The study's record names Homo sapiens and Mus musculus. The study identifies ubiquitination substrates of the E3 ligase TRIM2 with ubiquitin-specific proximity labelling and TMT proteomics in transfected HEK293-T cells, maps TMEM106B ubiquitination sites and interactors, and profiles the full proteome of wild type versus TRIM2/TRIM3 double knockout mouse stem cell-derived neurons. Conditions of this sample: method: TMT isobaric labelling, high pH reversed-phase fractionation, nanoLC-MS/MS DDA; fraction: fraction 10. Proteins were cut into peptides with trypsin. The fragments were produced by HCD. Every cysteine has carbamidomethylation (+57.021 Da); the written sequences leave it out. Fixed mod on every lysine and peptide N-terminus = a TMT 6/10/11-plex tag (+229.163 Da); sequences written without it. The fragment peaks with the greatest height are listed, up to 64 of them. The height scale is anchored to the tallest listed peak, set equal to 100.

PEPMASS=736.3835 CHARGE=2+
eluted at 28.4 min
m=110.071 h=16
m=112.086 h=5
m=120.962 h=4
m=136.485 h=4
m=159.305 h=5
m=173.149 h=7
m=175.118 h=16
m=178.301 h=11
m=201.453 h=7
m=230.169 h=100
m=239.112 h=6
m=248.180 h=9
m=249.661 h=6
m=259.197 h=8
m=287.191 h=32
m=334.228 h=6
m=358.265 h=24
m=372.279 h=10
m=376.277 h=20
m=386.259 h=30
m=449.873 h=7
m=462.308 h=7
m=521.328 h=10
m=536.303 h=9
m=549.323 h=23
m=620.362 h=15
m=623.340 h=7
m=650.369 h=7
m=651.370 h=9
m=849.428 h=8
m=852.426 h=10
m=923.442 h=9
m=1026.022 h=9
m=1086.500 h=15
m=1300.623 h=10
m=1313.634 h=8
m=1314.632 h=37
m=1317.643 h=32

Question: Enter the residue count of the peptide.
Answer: 10 amino acid residues.

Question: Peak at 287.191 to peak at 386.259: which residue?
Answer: Taking the difference yields 99.068, in agreement with valine (V), residue mass 99.068.

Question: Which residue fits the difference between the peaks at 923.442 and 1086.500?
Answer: They sit 163.058 apart, and that matches tyrosine (Y) (residue mass 163.063).

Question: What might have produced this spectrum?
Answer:
#1 GVYADGGSCK (99%)

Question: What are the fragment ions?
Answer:
- 230.169: whole tag
- 287.191: b1
- 386.259: b2
- 358.265: a2
- 549.323: b3
- 376.277: y1
- 1086.500: y8
- 620.362: b4
- 521.328: a3
- 923.442: y7
- 536.303: y2
- 849.428: b7
- 259.197: a1
- 623.340: y3

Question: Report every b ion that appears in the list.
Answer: b1, b2, b3, b4 and b7.

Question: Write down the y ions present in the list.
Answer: y1, y2, y3, y7 and y8.

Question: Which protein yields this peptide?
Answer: Zinc finger CCHC domain-containing protein 9 (Zcchc9, Q8R1J3, Mus musculus), residues 205 to 214.